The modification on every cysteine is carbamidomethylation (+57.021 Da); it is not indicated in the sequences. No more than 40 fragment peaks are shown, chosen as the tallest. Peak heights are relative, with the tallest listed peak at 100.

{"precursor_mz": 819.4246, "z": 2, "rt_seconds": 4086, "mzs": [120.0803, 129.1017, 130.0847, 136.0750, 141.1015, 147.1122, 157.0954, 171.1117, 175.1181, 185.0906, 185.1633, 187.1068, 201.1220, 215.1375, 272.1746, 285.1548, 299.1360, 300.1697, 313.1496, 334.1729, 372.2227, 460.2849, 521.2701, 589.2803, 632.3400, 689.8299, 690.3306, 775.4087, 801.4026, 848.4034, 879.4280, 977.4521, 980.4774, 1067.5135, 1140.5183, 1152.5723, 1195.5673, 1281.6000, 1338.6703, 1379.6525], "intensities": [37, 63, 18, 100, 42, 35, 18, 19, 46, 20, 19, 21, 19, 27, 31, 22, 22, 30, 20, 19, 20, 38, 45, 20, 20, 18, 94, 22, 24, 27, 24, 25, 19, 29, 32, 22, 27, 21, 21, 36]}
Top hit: IWSVELM[Oxidation]NKPGGYK (good, 90%)
Calculated mass: 1636.8283 Da
Assigned peaks:
Imm-Y: 136.0750
y1-H2O: 129.1017
y5: 521.2701
y1: 147.1122
a2: 272.1746
b2: 300.1697
y10: 1152.5723
y12: 1338.6703
y6-NH3: 632.3400
y1-NH3: 130.0847

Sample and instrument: Protein cleavage by trypsin. Instrument: Q Exactive Plus; fragmentation: HCD.